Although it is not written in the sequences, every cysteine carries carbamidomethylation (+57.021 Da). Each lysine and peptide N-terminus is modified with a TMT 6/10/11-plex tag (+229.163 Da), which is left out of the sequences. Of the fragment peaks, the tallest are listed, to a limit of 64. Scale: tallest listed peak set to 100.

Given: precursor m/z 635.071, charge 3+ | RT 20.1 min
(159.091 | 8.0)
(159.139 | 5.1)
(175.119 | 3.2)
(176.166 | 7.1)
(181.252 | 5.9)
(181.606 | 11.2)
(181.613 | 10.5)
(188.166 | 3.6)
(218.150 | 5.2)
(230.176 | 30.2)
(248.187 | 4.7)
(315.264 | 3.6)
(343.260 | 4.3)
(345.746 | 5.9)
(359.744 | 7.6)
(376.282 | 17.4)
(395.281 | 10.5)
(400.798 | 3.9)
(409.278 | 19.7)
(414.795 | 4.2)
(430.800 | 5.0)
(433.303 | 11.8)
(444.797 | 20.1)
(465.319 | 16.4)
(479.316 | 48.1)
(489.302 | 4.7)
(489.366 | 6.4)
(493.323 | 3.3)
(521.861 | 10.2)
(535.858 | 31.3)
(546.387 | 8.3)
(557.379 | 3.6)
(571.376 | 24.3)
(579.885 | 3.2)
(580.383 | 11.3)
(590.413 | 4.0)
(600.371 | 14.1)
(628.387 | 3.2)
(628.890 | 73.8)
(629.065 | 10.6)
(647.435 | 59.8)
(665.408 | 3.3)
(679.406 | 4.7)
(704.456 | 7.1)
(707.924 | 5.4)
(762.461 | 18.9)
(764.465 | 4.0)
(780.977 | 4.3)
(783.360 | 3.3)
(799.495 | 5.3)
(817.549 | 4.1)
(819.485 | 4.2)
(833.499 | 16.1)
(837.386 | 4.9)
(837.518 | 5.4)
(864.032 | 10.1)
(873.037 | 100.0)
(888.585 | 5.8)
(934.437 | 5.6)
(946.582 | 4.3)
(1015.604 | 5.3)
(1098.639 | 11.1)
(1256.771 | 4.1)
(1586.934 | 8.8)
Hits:
  LKQELAN[+0.9840]GTLK - 0.99
Matched intensity: 44%
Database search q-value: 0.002
Protein match: Multidrug efflux pump subunit AcrA (acrA, P0AE07)
Protein's organism: Escherichia coli
Fragment ions:
315.264: a1
343.260: b1
376.282: y1
414.795: b3^2
479.316: b4^2
489.366: y2
535.858: b5^2
571.376: b6^2
590.413: y3
628.890: b7^2
629.065: p-H2O^3
647.435: y4
707.924: b9^2
762.461: y5
764.465: b10^2
780.977: y10^2
833.499: y6
946.582: y7
1256.771: b7

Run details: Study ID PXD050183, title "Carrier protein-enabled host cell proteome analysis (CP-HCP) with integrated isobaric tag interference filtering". The sample derives from Escherichia coli. Sample details: strain: DH5-alpha; material: cell lysate digest; medium: LB broth. Protein digestion was performed with trypsin. Acquisition: HCD on Orbitrap Fusion.